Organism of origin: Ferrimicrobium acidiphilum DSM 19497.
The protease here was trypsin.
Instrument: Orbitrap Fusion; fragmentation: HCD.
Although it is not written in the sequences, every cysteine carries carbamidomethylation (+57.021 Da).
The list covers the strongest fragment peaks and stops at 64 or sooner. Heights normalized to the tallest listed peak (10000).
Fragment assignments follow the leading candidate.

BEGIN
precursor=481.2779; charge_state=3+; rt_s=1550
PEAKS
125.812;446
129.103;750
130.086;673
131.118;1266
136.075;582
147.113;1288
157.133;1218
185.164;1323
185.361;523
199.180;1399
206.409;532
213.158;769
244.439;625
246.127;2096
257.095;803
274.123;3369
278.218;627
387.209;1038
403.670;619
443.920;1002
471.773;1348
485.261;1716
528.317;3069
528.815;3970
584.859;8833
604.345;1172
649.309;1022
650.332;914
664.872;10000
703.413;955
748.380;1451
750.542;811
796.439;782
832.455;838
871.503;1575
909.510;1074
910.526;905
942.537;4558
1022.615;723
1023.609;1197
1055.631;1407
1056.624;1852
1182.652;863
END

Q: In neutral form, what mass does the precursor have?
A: 1440.812 Da = 3 × (m/z − 1.00728).

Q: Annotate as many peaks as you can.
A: 129.103 -> y1-H2O | 130.086 -> y1-NH3 | 147.113 -> y1 | 246.127 -> a2 | 274.123 -> b2 | 387.209 -> b3 | 471.773 -> y9 2+ | 528.317 -> y10 2+ | 528.815 -> y10 2+ 13C | 584.859 -> y11 2+ | 664.872 -> y12 2+ | 871.503 -> y8 | 942.537 -> y9 | 1055.631 -> y10 | 1182.652 -> b11

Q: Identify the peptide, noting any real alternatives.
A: ICIIAGTRPEAIK (confidence 99%)

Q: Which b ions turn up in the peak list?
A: b2, b3 and b11.

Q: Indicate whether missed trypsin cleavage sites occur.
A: Missed sites: 0.

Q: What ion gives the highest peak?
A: The peak at m/z 664.872 is the ion y12 2+, which here means the last 12 residues (CIIAGTRPEAIK), charge 2+.